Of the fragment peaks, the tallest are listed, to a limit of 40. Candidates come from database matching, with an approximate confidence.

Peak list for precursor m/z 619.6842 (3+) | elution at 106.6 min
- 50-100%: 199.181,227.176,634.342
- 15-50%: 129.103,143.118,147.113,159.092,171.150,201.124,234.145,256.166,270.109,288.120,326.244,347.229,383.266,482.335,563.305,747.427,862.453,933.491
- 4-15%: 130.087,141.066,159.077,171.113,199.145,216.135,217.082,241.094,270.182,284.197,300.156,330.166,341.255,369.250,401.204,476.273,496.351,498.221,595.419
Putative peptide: ILVVGIGNSAADIASELSK
Probability: 99%
Formula: C81H141N21O28
Mass error: +2.8 ppm
Share of listed intensity explained: 91%
From protein: Dimethylaniline monooxygenase [N-oxide-forming] 2 (Fmo2, Q8K2I3)
Protein positions: 187-205
Species: Mus musculus
Neutral mass: 1856.031 Da
Assigned peaks:
y1-H2O	129.103
y1-NH3	130.087
SA-H2O internal	141.066
GI-CO internal	143.118
y1	147.113
SA internal	159.077
GI internal	171.113
VV-CO internal	171.150
VV internal	199.145
a2	199.181
LS internal	201.124
y2-H2O	216.135
SE internal	217.082
b2	227.176
y2	234.145
VVG internal	256.166
ASE-H2O internal	270.109
VGI internal	270.182
ASE internal	288.120
ADI internal	300.156
b3	326.244
SEL internal	330.166
y3	347.229
LVVG internal	369.250
IASE internal	401.204
y4	476.273
b5	482.335
y5	563.305
b6	595.419
y6	634.342
y7	747.427
y8	862.453
y9	933.491

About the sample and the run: The sample originates from Mus musculus. Sample details: strain: C57BL/6J; material: isolated lung alveolar type 2 cells; genotype: Sftpc I73T knock-in with Emc3 deletion in AT2 cells (I73T/CreERT;Emc3 flox/flox). Proteins were proteolysed with trypsin. The mass spectrometer used was Q Exactive HF, with HCD as the fragmentation method.